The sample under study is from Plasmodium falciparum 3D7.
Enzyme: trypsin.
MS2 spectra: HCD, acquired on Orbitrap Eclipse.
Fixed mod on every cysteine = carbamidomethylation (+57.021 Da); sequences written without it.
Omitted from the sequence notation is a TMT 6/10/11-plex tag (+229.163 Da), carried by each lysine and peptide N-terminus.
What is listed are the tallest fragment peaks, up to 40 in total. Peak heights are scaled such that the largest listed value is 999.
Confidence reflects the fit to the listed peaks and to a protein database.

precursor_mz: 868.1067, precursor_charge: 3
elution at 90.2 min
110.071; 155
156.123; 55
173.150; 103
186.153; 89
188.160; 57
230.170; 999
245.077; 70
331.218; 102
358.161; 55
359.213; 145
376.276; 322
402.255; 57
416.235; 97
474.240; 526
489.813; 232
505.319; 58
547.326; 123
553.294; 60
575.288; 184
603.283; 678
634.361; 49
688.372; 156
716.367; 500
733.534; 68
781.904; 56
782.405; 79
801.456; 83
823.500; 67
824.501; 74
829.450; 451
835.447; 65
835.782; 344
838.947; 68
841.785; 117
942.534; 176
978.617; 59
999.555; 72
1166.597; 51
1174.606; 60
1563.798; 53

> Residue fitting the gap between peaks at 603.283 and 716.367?
Taking the difference yields 113.084, in agreement with leucine or isoleucine (L/I), residue mass 113.084.

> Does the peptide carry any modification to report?
Yes. Modification(s): phosphorylation on S9.

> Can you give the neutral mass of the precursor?
2601.298 Da. Working: subtract the proton mass 1.00728 from the m/z, then multiply by 3.

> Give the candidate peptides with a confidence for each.
EDEILLGNS(ph)NDDNMKK [confident, 99%]

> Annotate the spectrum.
tag ion (230.170) | int(DE) (245.077) | a1 (331.218) | int(DEI) (358.161) | b1 (359.213) | y1 (376.276) | b2 (474.240) | y4 2+ (489.813) | y5 2+ (547.326) | a3 (575.288) | b3 (603.283) | a4 (688.372) | b4 (716.367) | y2 (733.534) | y10-H3PO4 2+ (781.904) | y10-H3PO4 2+ iso1 (782.405) | a5 (801.456) | b5 (829.450) | parent-H3PO4 3+ (835.447) | b6 (942.534) | y4 (978.617) | b7 (999.555)

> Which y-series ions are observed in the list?
y1, y2, y4 and y5.

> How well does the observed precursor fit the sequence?
Theoretical m/z = 868.1061, thus error = +0.6 ppm.

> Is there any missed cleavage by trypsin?
Yes: after K15 (1 in all).

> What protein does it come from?
Uncharacterized protein (PF3D7_0706500, C0H4L6), residues 133 to 148.